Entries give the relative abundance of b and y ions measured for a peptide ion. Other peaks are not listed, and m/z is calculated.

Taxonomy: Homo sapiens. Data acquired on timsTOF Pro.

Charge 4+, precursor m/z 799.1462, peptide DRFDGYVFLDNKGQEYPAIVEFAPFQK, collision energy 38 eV
MZ=275.171; intensity=639; annotation=y2
MZ=422.240; intensity=552; annotation=y3
MZ=519.293; intensity=769; annotation=y4
MZ=534.231; intensity=348; annotation=b4
MZ=590.330; intensity=527; annotation=y5
MZ=623.845; intensity=639; annotation=y11^2
MZ=737.398; intensity=999; annotation=y6
MZ=754.315; intensity=720; annotation=b6
MZ=853.384; intensity=465; annotation=b7
MZ=866.441; intensity=571; annotation=y7
MZ=892.916; intensity=490; annotation=b15^2
MZ=965.509; intensity=620; annotation=y8
MZ=974.447; intensity=490; annotation=b16^2
MZ=1000.452; intensity=168; annotation=b8
MZ=1058.492; intensity=478; annotation=b18^2
MZ=1078.593; intensity=459; annotation=y9
MZ=1113.536; intensity=168; annotation=b9
MZ=1115.034; intensity=739; annotation=b19^2
MZ=1149.630; intensity=223; annotation=y10
MZ=1228.563; intensity=559; annotation=b10
MZ=1246.683; intensity=335; annotation=y11
MZ=1342.606; intensity=509; annotation=b11
MZ=1470.701; intensity=112; annotation=b12

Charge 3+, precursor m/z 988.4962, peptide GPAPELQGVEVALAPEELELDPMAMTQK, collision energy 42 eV
MZ=376.219; intensity=677; annotation=y3
MZ=578.297; intensity=655; annotation=y5
MZ=638.817; intensity=623; annotation=y11^2
MZ=703.339; intensity=666; annotation=y12^2
MZ=709.337; intensity=505; annotation=y6
MZ=750.378; intensity=999; annotation=b8
MZ=806.390; intensity=752; annotation=y7
MZ=816.386; intensity=795; annotation=y14^2
MZ=849.446; intensity=988; annotation=b9
MZ=921.417; intensity=451; annotation=y8
MZ=978.489; intensity=999; annotation=b10
MZ=1034.501; intensity=494; annotation=y9
MZ=1077.557; intensity=645; annotation=b11
MZ=1148.595; intensity=601; annotation=b12
MZ=1163.543; intensity=333; annotation=y10
MZ=1261.679; intensity=784; annotation=b13
MZ=1332.716; intensity=473; annotation=b14
MZ=1631.766; intensity=462; annotation=y14

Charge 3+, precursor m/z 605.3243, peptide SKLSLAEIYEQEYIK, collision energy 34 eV
MZ=260.197; intensity=999; annotation=y2
MZ=329.218; intensity=380; annotation=b3
MZ=552.303; intensity=578; annotation=y4
MZ=600.372; intensity=297; annotation=b6
MZ=680.361; intensity=380; annotation=y5
MZ=729.414; intensity=487; annotation=b7
MZ=809.404; intensity=512; annotation=y6
MZ=972.467; intensity=239; annotation=y7

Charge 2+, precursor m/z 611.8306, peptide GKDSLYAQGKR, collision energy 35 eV
MZ=360.235; intensity=609; annotation=y3
MZ=559.331; intensity=290; annotation=y5
MZ=664.330; intensity=290; annotation=b6
MZ=722.394; intensity=510; annotation=y6
MZ=835.478; intensity=524; annotation=y7
MZ=922.510; intensity=446; annotation=y8
MZ=1037.537; intensity=999; annotation=y9

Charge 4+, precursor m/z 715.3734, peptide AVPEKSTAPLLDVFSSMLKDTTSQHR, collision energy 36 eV
MZ=543.289; intensity=859; annotation=y9^2
MZ=628.316; intensity=449; annotation=y5
MZ=652.325; intensity=906; annotation=y11^2
MZ=695.841; intensity=612; annotation=y12^2
MZ=729.364; intensity=565; annotation=y6
MZ=769.375; intensity=643; annotation=y13^2
MZ=784.420; intensity=426; annotation=b8
MZ=818.909; intensity=596; annotation=y14^2
MZ=844.391; intensity=674; annotation=y7
MZ=876.423; intensity=651; annotation=y15^2
MZ=932.965; intensity=612; annotation=y16^2
MZ=972.486; intensity=612; annotation=y8
MZ=994.557; intensity=349; annotation=b10
MZ=1038.033; intensity=503; annotation=y18^2
MZ=1073.552; intensity=713; annotation=y19^2
MZ=1107.641; intensity=194; annotation=b11
MZ=1167.592; intensity=418; annotation=y21^2
MZ=1231.639; intensity=999; annotation=y22^2
MZ=1390.674; intensity=163; annotation=y12
MZ=1636.811; intensity=70; annotation=y14